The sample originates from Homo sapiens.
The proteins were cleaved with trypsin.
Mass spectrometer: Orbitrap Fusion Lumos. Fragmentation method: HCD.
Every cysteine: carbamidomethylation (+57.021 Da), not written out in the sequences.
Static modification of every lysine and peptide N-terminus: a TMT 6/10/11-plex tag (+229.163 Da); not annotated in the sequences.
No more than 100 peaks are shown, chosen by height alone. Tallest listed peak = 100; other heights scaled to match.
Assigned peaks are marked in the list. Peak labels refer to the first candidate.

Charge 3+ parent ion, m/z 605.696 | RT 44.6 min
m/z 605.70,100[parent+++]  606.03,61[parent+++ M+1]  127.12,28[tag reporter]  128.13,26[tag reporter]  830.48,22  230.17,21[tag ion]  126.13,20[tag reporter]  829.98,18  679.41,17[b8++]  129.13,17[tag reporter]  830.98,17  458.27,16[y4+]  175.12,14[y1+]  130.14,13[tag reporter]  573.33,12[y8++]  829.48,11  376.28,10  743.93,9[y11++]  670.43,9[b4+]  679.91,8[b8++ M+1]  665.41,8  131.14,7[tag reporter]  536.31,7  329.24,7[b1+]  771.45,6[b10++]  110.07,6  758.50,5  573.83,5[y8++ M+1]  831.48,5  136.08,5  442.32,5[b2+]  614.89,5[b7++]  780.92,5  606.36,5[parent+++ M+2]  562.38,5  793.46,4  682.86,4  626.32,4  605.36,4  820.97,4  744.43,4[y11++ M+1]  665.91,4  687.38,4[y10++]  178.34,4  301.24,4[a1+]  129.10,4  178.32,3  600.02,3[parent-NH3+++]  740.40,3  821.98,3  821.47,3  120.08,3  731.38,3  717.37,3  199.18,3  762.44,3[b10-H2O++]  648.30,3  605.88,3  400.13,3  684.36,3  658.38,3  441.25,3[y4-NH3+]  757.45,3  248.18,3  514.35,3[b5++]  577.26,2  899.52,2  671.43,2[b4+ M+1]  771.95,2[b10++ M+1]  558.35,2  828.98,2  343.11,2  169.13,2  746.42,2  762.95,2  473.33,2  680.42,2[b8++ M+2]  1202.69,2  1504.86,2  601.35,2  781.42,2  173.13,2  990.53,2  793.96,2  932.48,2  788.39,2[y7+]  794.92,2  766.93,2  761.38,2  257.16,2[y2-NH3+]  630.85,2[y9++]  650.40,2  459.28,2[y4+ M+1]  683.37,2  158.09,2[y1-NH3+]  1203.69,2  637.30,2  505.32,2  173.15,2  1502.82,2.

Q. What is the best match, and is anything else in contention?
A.
- VLLDKSNEPSVR (confidence 99%)

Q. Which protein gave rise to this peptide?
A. Protein arginine methyltransferase NDUFAF7, mitochondrial (NDUFAF7, Q7L592), residues 371 to 382.

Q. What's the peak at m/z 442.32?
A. Assignment for m/z 442.32: b2+, i.e. the first 2 residues (VL), charge 1+.

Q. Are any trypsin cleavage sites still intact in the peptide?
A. Uncut after K5; total 1.